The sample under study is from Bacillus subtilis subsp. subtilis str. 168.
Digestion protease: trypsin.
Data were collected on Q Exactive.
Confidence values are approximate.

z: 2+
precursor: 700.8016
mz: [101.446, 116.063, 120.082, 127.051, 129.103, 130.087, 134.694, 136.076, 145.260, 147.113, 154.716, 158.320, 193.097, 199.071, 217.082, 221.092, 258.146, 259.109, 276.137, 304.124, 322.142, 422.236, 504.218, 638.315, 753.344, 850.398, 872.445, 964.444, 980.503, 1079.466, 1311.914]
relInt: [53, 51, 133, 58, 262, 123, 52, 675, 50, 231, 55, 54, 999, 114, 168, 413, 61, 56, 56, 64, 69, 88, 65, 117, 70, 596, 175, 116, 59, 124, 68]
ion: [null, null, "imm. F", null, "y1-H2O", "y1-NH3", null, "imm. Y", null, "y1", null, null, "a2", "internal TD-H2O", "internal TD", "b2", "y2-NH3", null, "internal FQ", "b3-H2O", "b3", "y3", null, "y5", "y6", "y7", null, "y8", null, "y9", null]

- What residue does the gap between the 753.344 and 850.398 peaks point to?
  The spacing comes out at 97.054. That corresponds to proline (P), residue mass 97.053.

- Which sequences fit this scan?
  GYTDNPDSEFQK
Assignment confidence: firm, 99%
Also possible: none close